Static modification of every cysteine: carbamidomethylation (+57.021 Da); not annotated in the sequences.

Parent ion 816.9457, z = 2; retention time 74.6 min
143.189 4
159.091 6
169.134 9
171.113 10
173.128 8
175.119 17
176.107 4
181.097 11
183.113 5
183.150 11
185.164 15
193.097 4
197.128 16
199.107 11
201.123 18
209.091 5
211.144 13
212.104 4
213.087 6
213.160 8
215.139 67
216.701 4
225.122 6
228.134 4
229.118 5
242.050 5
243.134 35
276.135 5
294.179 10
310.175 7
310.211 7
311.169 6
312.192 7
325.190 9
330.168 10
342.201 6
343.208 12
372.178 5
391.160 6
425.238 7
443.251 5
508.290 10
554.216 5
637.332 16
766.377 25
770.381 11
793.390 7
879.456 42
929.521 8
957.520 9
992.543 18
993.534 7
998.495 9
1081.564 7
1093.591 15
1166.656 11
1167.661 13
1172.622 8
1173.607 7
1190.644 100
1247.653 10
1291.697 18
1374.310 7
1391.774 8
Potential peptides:
- EIVTPTIIEEVSFR, very high
Modifications: none
Mass error: -0.1 ppm
Cleavages seen: 10 of 13
Protein match: Methylenetetrahydrofolate reductase 2 (MMYC01_205129, A0A175VQ92)
Location: 627-640
Taxon: Madurella mycetomatis
Residues whose order the peaks leave open: E1-I2, V11-F13
What each peak is: 171.113: int(TP-28), 173.128: int(VT-28), 175.119: y1, 181.097: int(TP-18), 183.113: int(VT-18), 185.164: int(IV-28), 199.107: int(TP), 201.123: int(VT), 213.160: int(IV), 215.139: a2, 225.122: b2-18, 229.118: int(EV), 243.134: b2, 294.179: int(PTI-18), 312.192: int(PTI), 342.201: b3, 372.178: int(IEE), 425.238: b4-18, 443.251: b4, 508.290: y4, 637.332: y5, 766.377: y6, 879.456: y7, 992.543: y8, 1093.591: y9, 1172.622: y10-18, 1173.607: y10-17, 1190.644: y10, 1291.697: y11

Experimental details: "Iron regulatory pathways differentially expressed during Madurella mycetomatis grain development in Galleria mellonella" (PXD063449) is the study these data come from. Source species: Madurella mycetomatis. Sample conditions: strain: MM55; material: mycelia; treatment: iron limitation; time: 7 days; medium: iron-deplete yeast nitrogen base with glucose and glutamine, pH 6.5; extract: SDS lysate, FASP tryptic digest. Protein cleavage by trypsin. Spectra were acquired by HCD fragmentation; the instrument was Q Exactive.